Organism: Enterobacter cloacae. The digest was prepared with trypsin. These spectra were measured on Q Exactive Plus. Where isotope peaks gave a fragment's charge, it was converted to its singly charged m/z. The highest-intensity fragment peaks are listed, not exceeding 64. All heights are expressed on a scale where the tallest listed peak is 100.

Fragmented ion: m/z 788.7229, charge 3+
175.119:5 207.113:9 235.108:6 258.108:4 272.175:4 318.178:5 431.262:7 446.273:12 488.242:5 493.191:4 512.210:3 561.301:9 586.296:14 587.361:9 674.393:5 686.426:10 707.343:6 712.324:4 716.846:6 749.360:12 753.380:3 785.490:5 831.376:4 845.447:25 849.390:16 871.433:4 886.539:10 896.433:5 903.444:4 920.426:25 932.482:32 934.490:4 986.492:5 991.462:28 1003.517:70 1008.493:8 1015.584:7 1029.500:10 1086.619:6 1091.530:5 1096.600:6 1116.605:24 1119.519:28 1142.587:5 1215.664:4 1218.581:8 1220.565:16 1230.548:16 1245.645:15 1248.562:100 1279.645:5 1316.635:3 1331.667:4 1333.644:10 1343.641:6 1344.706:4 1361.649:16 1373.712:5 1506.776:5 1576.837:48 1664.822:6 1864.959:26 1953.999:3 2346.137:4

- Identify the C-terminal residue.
  Arginine (R)

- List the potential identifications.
  DASHTVTHAAQEIASGNIDLASR
ID confidence: almost certain

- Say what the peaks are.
  b12 (1248.562), y10 (1003.517), y9 (932.482), b10 (991.462), b11 (1119.519), y8 (845.447), b9 (920.426), y11 (1116.605), b12-H2O (1230.548), b13 (1361.649), b8 (849.390), a12 (1220.565), y12 (1245.645), y4 (446.273), a13 (1333.644), y5 (561.301), b13-H2O (1343.641), b14^2 (716.846), a11 (1091.530), y10-NH3 (986.492), y13 (1373.712), y1 (175.119), b7 (712.324), b8-H2O (831.376), internal QE (258.108), y19 (1953.999), b5 (512.210)

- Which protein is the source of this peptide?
  Methyl-accepting chemotaxis protein (P3S46_21415, A0AAW6NTK9), residues 267 to 289; it is shared, with other genes numbering 12.

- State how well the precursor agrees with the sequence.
  m/z (calc) = 788.7228; error = +0.1 ppm.